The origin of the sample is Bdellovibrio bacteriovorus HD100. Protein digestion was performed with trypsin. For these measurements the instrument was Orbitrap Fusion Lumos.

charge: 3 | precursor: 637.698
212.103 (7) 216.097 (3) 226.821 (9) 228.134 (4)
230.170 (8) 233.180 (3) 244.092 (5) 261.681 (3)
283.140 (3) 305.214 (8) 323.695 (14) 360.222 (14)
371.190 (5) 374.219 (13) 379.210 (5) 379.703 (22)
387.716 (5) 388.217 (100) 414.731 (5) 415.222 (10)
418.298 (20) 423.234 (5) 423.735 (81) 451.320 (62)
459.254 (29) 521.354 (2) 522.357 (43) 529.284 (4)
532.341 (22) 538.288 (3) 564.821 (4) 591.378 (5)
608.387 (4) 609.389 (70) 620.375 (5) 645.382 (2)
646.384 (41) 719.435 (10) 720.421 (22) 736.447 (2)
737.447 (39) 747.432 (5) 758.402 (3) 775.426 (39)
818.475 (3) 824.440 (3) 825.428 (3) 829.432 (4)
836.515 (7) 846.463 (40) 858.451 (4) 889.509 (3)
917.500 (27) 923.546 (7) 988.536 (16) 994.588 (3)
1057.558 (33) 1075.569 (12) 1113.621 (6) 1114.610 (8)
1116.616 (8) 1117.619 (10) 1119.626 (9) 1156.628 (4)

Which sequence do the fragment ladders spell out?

For precursor m/z 637.698 and charge 3+: neutral mass 1910.072 Da.

In the y series, reading runs from the C-terminus and begins at water plus a proton (19.018):
y1 451.320: +432.302 = K(+304.21)
y2 522.357: +71.037 = A
y3 609.389: +87.032 = S
y4 737.447: +128.058 = Q
y5 836.515: +99.068 = V
y6 923.546: +87.031 = S
y7 994.588: +71.042 = A
Subtract the last y ion from the whole peptide (MH+): 916.49 = a gap (residues unknown)

b ions, from the N-terminus, starting at a proton (1.007):
b1 418.298: +417.291 = L/I with the terminal +304.21
b2 532.341: +114.043 = N
b3 646.384: +114.043 = N
b4 775.426: +129.042 = E
b5 846.463: +71.037 = A
b6 917.500: +71.037 = A
b7 988.536: +71.036 = A
b8 1075.569: +87.033 = S

Sequence matched: [TMTpro]-LNNEAAASVQSAK[TMTpro] (theoretical mass 1910.072 Da). The steps do not tell L from I, so the letters chosen there are not shown by the ladders.

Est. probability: 99%
Annotation: 216.097 -> internal QS | 228.134 -> internal VQ | 244.092 -> internal NE | 261.681 -> y2++ | 305.214 -> cleaved tag | 360.222 -> y4-H2O++ | 418.298 -> b1+ | 451.320 -> y1+ | 522.357 -> y2+ | 532.341 -> b2+ | 591.378 -> y3-H2O+ | 609.389 -> y3+ | 646.384 -> b3+ | 719.435 -> y4-H2O+ | 720.421 -> y4-NH3+ | 737.447 -> y4+ | 747.432 -> a4+ | 758.402 -> b4-NH3+ | 775.426 -> b4+ | 829.432 -> b5-NH3+ | 836.515 -> y5+ | 846.463 -> b5+ | 889.509 -> a6+ | 917.500 -> b6+ | 923.546 -> y6+ | 988.536 -> b7+ | 994.588 -> y7+ | 1057.558 -> b8-H2O+ | 1075.569 -> b8+ | 1119.626 -> y9-NH3+ | 1156.628 -> b9-H2O+